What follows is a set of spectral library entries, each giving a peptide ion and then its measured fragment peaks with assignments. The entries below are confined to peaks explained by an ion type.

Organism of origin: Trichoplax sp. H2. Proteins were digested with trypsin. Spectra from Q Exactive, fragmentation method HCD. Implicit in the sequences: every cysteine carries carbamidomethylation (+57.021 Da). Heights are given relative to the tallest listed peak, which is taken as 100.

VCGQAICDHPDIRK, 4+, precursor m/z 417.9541
129.102 [27] <y(1)-H2O>
130.086 [14] <y(1)-NH3>
133.043 [23] <imm C(cam)>
147.113 [20] <y(1)>
186.087 [5] <internal GQ>
208.652 [5] <y(3)++>
218.059 [5] <internal CG>
225.099 [9] <internal DH-CO>
232.111 [11] <a(2)>
253.093 [23] <internal DH>
260.106 [45] <b(2)>
303.213 [6] <y(2)>
314.692 [12] <y(5)++>
317.126 [9] <b(3)>
346.117 [38] <internal CGQ>
350.147 [4] <internal DHP>
374.216 [12] <y(6)-H2O++>
383.222 [48] <y(6)++>
413.124 [29] <internal CDH>
416.297 [100] <y(3)>
440.734 [11] <y(7)++>
445.185 [29] <b(4)>
482.274 [4] <internal PDIR>
488.228 [12] <a(5)>
499.198 [7] <b(5)-NH3>
511.744 [16] <y(8)-H2O++>
512.239 [16] <y(8)-NH3++>
516.223 [26] <b(5)>
520.751 [54] <y(8)++>
531.327 [11] <y(4)>
577.292 [15] <y(9)++>
611.351 [5] <y(5)-NH3>
628.377 [82] <y(5)>
765.438 [12] <y(6)>
Confidence in the match: confident, 99%

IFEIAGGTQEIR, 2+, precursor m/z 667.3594
102.055 [5] <imm E>
120.081 [57] <imm F>
157.133 [16] <internal IA-CO>
175.118 [26] <y(1)>
185.128 [10] <internal IA>
215.138 [13] <internal EI-CO>
233.164 [100] <a(2)>
242.149 [4] <internal IAG>
243.134 [10] <internal EI>
249.123 [6] <internal FE-CO>
261.159 [86] <b(2)>
277.118 [31] <internal FE>
288.202 [18] <y(2)>
390.202 [71] <b(3)>
416.221 [4] <y(8)++>
461.238 [14] <internal FEIA>
503.283 [5] <b(4)>
545.304 [5] <y(4)>
703.377 [5] <y(6)>
760.393 [57] <y(7)>
831.431 [89] <y(8)>
944.514 [36] <y(9)>
1073.552 [29] <y(10)>
Confidence in the match: confident, 99%

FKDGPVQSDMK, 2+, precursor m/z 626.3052
101.108 [4] <imm K>
120.081 [7] <imm F>
129.102 [100] <y(1)-H2O>
147.113 [21] <y(1)>
276.170 [7] <b(2)>
278.153 [18] <y(2)>
391.197 [6] <b(3)>
608.281 [5] <y(5)>
861.409 [22] <y(8)>
974.447 [5] <b(9)>
976.435 [23] <y(9)>
Confidence in the match: confident, 99%

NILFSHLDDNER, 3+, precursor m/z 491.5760
84.045 [16] <imm E-H2O>
86.097 [100] <imm L/I>
88.040 [3] <imm D>
102.055 [12] <imm E>
110.071 [10] <imm H>
120.081 [20] <imm F>
175.119 [7] <y(1)>
199.180 [12] <internal IL-CO>
200.139 [19] <a(2)>
225.097 [2] <internal SH>
227.175 [2] <internal IL>
228.133 [3] <b(2)>
449.700 [3] <y(7)++>
493.218 [5] <y(8)++>
533.228 [2] <y(4)>
623.293 [2] <y(10)++>
648.251 [2] <y(5)>
761.344 [2] <y(6)>
Confidence in the match: confident, 99%

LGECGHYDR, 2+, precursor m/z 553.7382
86.097 [100] <imm L/I>
102.055 [12] <imm E>
110.072 [16] <imm H>
136.075 [14] <imm Y>
171.112 [21] <b(2)>
175.119 [67] <y(1)>
404.165 [18] <y(6)++>
453.208 [17] <y(3)>
647.284 [24] <y(5)>
807.317 [21] <y(6)>
993.387 [19] <y(8)>
Confidence in the match: confident, 99%

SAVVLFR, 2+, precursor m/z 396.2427
60.045 [4] <a(1)>
72.081 [89] <imm V>
86.097 [100] <imm L/I>
120.081 [5] <imm F>
131.081 [35] <a(2)>
159.076 [27] <b(2)>
175.118 [11] <y(1)>
185.165 [5] <internal VL-CO>
213.159 [2] <internal VL>
240.133 [4] <b(3)-H2O>
258.144 [8] <b(3)>
305.161 [3] <y(2)-NH3>
322.186 [4] <y(2)>
435.271 [18] <y(3)>
534.337 [22] <y(4)>
633.409 [5] <y(5)>
Confidence in the match: confident, 99%